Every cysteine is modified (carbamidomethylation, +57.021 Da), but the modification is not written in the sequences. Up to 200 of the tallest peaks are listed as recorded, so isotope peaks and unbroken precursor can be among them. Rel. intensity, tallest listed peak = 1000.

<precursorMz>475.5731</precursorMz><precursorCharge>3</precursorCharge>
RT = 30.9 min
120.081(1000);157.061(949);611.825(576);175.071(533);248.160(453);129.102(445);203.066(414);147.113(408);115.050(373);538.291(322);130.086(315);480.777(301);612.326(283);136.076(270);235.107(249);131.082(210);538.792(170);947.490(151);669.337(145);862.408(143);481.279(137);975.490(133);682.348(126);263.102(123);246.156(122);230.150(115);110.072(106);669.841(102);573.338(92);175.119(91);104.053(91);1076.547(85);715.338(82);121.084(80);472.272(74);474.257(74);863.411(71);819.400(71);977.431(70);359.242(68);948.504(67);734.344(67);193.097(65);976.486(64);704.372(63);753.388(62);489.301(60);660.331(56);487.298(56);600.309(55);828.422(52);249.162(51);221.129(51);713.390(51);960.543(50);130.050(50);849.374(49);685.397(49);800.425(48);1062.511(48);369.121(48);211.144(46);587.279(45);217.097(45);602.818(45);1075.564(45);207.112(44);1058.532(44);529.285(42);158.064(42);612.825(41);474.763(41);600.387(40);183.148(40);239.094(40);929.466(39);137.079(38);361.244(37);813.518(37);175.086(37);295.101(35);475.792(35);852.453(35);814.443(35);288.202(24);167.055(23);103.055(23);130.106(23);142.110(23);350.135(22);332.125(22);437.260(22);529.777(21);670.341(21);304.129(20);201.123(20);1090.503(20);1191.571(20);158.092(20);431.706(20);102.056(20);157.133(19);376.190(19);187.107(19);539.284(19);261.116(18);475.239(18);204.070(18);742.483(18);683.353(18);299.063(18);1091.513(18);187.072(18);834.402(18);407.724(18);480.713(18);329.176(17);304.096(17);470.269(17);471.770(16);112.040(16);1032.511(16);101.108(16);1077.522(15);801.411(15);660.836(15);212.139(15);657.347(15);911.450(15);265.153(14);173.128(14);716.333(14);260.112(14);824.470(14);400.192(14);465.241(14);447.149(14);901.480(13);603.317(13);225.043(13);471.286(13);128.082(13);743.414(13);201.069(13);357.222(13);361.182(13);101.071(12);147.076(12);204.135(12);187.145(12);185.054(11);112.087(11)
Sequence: SDFDSLRDQITK
ID confidence: 99%
Other possibilities: none found
PTMs: none
Calculated mass: 1423.6943 Da
Precursor mass error: +2.2 ppm
Measured neutral mass: 1423.697 Da
Residues the ladder does not order: L6-D8
Peak identities:
101.071  imm Q
101.108  imm K
112.087  imm R-NH3
120.081  imm F
121.084  imm F M+1
129.102  y1-H2O
130.086  y1-NH3
130.106  y1-H2O M+1
147.113  y1
173.128  int(SL-CO)
175.071  a2
185.054  b2-H2O
201.123  int(SL)
203.066  b2
204.070  b2 M+1
230.150  y2-H2O
235.107  int(DF-CO)
248.160  y2
249.162  y2 M+1
263.102  int(DF)
332.125  b3-H2O
350.135  b3
357.222  int(SLR)
361.244  y3
400.192  int(RDQ)
437.260  y7²⁺
447.149  b4-H2O
471.770  y8-H2O²⁺
472.272  y4-NH3
480.777  y8²⁺
481.279  y8²⁺ M+1
489.301  y4
529.285  y9-H2O²⁺
529.777  y9-NH3²⁺
538.291  y9²⁺
538.792  y9²⁺ M+1
602.818  y10-H2O²⁺
603.317  y10-H2O²⁺ M+1
611.825  y10²⁺
612.326  y10²⁺ M+1
612.825  y10²⁺ M+2
660.331  y11-H2O²⁺
660.836  y11-H2O²⁺ M+1
669.337  y11²⁺
669.841  y11²⁺ M+1
670.341  y11²⁺ M+2
960.543  y8
1075.564  y9
Probable co-eluting peptide: RLPAEDAVVLDAR [z=3] - y1 175.119, y2 246.156, y3 361.182, y5 573.338, b6 682.348, b7 753.388, b8 852.453

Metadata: Species sampled: Caulobacter vibrioides. Experimental condition: strain: NA1000 derivative; material: cells; extract: anti-FLAG co-immunoprecipitation after formaldehyde crosslinking. Digested with trypsin. The mass spectrometer used was Q Exactive Plus, with HCD as the fragmentation method.